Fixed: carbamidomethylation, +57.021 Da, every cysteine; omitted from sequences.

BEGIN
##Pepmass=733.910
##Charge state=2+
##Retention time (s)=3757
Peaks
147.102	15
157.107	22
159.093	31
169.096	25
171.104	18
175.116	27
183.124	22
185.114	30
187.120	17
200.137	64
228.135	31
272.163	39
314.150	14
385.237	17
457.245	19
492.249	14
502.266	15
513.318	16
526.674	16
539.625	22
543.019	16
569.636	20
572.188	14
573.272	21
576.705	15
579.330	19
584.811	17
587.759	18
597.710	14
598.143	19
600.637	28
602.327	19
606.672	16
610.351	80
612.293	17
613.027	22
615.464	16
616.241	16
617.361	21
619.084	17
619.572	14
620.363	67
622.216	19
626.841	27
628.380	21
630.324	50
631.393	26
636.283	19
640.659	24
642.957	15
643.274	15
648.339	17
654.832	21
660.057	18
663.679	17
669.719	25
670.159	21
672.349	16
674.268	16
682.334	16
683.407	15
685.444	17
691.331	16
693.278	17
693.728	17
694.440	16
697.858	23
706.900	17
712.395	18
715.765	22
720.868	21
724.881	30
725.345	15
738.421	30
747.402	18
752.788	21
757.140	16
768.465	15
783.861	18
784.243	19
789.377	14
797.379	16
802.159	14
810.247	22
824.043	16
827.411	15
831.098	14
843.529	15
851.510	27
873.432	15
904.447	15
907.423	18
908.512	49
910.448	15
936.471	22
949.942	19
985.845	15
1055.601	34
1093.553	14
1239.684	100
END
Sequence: NLPSFGLQPLQPR
How sure: probable, 90%
Share of listed intensity explained: 16%; From protein: PHD-finger domain-containing protein (TGME49_234900, S8EZZ6); Residues the ladder does not order: N1-L2, P3-S4, F5-G6, Q8-P9, L10-P12
Ions assigned:
157.107: y1-H2O
175.116: y1
200.137: a2
228.135: b2
513.318: y4
738.421: y6
851.510: y7
1055.601: y9
1239.684: y11

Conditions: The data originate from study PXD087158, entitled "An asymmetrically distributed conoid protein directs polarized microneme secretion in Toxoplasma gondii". Sample: Toxoplasma gondii ME49. The sample: extract: streptavidin enrichment of biotinylated proteins, in-gel tryptic digest. Proteins were subjected to digestion with trypsin.